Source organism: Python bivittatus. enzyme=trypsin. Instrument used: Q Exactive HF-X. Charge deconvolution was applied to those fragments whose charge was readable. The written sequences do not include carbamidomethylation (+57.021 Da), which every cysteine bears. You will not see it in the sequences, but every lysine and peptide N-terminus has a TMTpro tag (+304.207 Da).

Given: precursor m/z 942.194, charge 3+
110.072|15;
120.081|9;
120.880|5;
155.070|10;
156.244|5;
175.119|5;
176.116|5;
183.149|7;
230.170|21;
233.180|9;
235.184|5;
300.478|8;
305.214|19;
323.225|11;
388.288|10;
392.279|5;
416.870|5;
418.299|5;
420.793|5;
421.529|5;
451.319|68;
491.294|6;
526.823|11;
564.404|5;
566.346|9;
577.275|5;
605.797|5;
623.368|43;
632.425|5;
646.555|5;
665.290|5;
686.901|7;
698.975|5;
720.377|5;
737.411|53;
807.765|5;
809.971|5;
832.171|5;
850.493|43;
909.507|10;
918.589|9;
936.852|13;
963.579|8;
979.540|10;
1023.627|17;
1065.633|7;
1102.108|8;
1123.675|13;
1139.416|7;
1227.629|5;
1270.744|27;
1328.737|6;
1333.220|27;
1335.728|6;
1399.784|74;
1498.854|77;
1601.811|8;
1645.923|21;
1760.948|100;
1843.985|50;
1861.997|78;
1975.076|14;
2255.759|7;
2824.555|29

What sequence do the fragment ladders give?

The precursor's neutral mass is 2823.560 Da, given m/z 942.194 and charge 3+.

For the y series, read from the C-terminus and start from water plus a proton (19.018):
y1 451.319: +432.301 = K(+304.21)
y2 566.346: +115.027 = D
y3 623.368: +57.022 = G
y4 737.411: +114.043 = N
y5 850.493: +113.082 = L/I
y6 963.579: +113.086 = L/I
From the last y ion to the whole peptide (MH+): 1860.99 = a gap that this step does not resolve

The b ions, taken from the N-terminus, build up from a proton (1.007):
b1 491.294: +490.287 = W with the terminal +304.21
b? 1123.675: +632.381 = a gap that this step does not resolve
b? 1270.744: +147.069 = F
b? 1399.784: +129.040 = E
b? 1498.854: +99.070 = V
b? 1645.923: +147.069 = F
b? 1760.948: +115.025 = D
b? 1861.997: +101.049 = T
b? 1975.076: +113.079 = L/I

These singly charged ions give only part of the sequence: W<632.381>FEVFDTLLNGDK. L is written for L/I.

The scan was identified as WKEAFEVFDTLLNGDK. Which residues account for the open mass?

- K[+304.2071]EA: calculated 632.382, observed 632.381
The whole peptide comes to 2823.563 Da, against 2823.560 measured.

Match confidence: confident
Peak annotations: 1760.95 [b9]; 1862.00 [b10]; 1498.85 [b7]; 1399.78 [b6]; 451.32 [y1]; 737.41 [y4]; 1843.99 [b10-H2O]; 623.37 [y3]; 850.49 [y5]; 2824.56 [prec]; 1270.74 [b5]; 1645.92 [b8]; 305.21 [intact tag]; 1975.08 [b11]; 1123.68 [b4]; 526.82 [b3++]; 979.54 [b11-NH3++]; 120.08 [F immonium]; 566.35 [y2]; 963.58 [y6]; 491.29 [b1]